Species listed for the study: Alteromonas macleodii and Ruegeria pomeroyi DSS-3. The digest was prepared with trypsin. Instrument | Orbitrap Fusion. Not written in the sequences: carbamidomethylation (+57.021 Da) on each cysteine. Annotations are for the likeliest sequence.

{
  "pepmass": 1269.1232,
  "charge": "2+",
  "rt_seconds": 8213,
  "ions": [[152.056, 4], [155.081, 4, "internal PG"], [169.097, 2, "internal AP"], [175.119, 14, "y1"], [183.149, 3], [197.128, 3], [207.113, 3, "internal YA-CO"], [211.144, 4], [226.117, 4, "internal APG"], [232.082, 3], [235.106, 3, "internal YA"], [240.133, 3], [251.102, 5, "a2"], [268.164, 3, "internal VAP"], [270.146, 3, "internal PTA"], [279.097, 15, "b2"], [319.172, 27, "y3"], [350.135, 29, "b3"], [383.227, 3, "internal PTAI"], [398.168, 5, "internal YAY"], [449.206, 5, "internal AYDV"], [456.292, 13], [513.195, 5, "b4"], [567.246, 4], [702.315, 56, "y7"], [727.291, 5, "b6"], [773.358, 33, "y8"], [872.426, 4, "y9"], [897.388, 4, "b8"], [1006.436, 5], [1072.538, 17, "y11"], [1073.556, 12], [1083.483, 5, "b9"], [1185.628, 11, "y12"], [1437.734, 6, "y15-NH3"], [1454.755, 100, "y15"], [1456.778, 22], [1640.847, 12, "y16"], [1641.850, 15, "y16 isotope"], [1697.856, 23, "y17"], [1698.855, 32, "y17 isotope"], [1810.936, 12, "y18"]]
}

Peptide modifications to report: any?
No.

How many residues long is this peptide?
A total of 24 residues.

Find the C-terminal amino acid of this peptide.
Arginine [R].

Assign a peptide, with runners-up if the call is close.
- DYAYDVLGWPTAISLVAPGNDGSR - firm

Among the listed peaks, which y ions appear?
y1, y3, y7, y8, y9, y11, y12, y15, y16, y17 and y18.

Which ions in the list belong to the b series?
b2, b3, b4, b6, b8 and b9.